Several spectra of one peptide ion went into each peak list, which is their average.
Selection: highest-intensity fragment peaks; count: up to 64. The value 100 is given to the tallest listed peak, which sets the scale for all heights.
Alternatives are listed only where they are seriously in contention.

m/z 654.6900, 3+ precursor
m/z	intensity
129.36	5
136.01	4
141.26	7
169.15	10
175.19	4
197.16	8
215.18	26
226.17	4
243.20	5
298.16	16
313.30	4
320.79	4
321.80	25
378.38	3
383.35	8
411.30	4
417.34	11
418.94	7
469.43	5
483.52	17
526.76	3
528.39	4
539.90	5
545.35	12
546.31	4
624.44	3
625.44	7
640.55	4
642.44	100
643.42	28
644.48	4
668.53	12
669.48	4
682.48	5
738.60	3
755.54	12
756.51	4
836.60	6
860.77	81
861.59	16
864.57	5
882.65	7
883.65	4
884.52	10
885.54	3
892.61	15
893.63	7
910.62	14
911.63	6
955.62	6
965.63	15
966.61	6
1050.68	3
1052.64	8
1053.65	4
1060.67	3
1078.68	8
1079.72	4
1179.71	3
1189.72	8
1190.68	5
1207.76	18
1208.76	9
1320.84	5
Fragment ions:
175.19	y(1) +R
417.34	y(4) +GNA
545.35	y(5) +Q
642.44	y(6) +P
321.80	y(6)(2+)
755.54	y(7) +L
378.38	y(7)(2+)
884.52	y(8) +E
955.62	y(9) +A
1052.64	y(10) +P
860.77	y(16)(2+)
243.20	b(2) +EL
910.62	b(8)
1078.68	b(10) +PA
539.90	b(10)(2+)
1207.76	b(11) +E
1320.84	b(12) +L
528.39	y(5)-NH3
624.44	y(6)-H2O
682.48	b(6)-H2O
892.61	b(8)-H2O
1060.67	b(10)-H2O
1189.72	b(11)-H2O
215.18	a(2)
882.65	a(8)
546.31	y(5) M+1
756.51	y(7) M+1
911.63	b(8) M+1
1053.65	y(10) M+1
1079.72	b(10) M+1
1208.76	b(11) M+1
Proposed peptide: ELPFRGPLPAELPQGNAR
Confidence in the match: almost certain, 99%
Formula: C88H140N26O25
Calculated mass: 1961.0483 Da
Matched intensity: 64%
Bond coverage: 9 of 17

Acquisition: The sample derives from Zea mays. Tandem mass spectra were obtained by HCD. Fragment m/z values are accurate only to about 0.5.